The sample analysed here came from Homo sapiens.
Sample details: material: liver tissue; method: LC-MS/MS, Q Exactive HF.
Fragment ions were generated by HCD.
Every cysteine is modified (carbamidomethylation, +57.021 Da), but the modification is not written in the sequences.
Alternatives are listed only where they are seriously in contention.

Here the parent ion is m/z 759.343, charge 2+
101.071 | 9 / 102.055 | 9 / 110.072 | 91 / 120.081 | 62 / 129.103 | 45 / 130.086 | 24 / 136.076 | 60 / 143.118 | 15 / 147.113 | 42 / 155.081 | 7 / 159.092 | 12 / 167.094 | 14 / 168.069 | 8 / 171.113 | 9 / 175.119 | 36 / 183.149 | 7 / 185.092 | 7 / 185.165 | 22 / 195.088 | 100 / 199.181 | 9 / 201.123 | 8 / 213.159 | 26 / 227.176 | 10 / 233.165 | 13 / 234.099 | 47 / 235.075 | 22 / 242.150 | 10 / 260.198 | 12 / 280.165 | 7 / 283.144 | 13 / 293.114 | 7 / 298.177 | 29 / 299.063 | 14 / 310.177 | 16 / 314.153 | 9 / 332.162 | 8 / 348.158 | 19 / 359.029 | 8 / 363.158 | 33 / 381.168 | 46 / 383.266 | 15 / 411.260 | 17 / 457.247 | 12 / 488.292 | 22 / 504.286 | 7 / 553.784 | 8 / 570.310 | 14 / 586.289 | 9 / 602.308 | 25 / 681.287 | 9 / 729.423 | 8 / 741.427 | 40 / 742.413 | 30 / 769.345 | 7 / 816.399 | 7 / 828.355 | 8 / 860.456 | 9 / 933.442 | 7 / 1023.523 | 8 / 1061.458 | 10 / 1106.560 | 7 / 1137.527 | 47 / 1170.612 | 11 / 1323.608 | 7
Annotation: {"y1 +K": 147.113, "y2 +Y": 310.177, "y3 +F": 457.247, "y4 +E": 586.289, "y9": 1137.527, "y10 +W": 1323.608, "b2 +HG": 195.088, "b3 +W": 381.168, "b7": 769.345, "b9 +YE": 1061.458, "y1-H2O": 129.103, "y1-NH3": 130.086, "b3-H2O": 363.158, "a2": 167.094, "int(PG)": 155.081, "int(YE)": 293.114, "int(PGSFYE)": 681.287, "immonium E": 102.055, "immonium H": 110.072, "immonium F": 120.081, "immonium Y": 136.076, "immonium W": 159.092}
Interpretation: HGWPGSFYEFYK (confidence 0.99)
Mods: none
Molecular formula: C76H92N16O18
Calculated monoisotopic mass: 1516.6776 Da
Protein: Epoxide hydrolase 1 (EPHX1, P07099)
Location: 148-159
Protein's organism: Homo sapiens